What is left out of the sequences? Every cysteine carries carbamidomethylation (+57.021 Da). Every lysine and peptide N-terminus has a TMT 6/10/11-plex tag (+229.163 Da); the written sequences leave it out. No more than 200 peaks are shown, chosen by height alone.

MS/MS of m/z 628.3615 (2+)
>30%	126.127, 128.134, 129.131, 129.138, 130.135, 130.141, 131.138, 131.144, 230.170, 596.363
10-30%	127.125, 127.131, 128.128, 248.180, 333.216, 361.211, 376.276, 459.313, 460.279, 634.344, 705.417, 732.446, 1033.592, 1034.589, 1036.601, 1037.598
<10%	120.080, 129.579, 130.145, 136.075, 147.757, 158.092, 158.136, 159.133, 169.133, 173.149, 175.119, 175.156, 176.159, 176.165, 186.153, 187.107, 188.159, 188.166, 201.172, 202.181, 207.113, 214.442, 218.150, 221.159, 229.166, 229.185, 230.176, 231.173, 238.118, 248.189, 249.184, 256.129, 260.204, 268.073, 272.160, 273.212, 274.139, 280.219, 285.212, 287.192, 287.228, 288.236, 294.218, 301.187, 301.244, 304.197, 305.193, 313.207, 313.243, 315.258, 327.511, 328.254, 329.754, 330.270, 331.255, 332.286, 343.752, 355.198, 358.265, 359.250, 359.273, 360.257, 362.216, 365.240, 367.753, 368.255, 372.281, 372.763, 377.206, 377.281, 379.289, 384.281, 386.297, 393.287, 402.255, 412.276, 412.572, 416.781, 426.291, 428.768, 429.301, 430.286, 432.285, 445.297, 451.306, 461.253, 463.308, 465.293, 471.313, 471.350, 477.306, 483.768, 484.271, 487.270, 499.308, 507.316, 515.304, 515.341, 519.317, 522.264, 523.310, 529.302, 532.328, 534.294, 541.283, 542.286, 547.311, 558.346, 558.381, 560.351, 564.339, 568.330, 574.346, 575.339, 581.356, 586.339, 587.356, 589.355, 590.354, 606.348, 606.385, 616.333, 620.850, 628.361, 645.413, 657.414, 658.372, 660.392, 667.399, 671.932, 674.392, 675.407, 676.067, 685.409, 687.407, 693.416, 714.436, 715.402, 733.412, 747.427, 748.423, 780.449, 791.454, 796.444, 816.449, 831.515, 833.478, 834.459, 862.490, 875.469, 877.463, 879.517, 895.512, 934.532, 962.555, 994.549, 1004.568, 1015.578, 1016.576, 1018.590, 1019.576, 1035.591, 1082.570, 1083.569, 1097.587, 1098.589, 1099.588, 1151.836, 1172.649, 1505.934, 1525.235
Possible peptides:
1. MVSSVM(ox)K 0.99
Observed mass: 1254.708 Da | Order not fixed by the main ion series: none
Identified fragments:
- reporter ion, 126.127
- reporter ion, 127.125
- reporter ion, 127.131
- reporter ion, 128.128
- reporter ion, 128.134
- reporter ion, 129.131
- reporter ion, 129.138
- reporter ion, 130.135
- reporter ion, 130.141
- reporter ion, 130.145
- reporter ion, 131.138
- reporter ion, 131.144
- intact tag, 230.170
- intact tag iso1, 231.173
- a_1, 333.216
- y_1-H2O, 358.265
- y_1-NH3, 359.250
- b_1, 361.211
- b_1 iso1, 362.216
- y_1, 376.276
- y_1 iso1, 377.281
- a_2, 432.285
- y_2-CH4SO, 459.313
- b_2, 460.279
- a_3, 519.317
- y_2, 523.310
- b_3-H2O, 529.302
- b_3, 547.311
- y_3-CH4SO, 558.381
- p-CH4SO 2+, 596.363
- a_4, 606.348
- b_4-H2O, 616.333
- p 2+, 628.361
- b_4, 634.344
- y_4-CH4SO, 645.413
- a_5, 705.417
- b_5-H2O, 715.402
- y_5-CH4SO, 732.446
- b_5, 733.412
- y_5, 796.444
- b_6-CH4SO, 816.449
- y_6-CH4SO, 831.515
- y_6, 895.512

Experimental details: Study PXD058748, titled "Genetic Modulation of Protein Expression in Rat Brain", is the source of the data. Taxon: Rattus norvegicus. Digestion of the proteins employed trypsin. Run on Orbitrap Fusion, fragmented with HCD.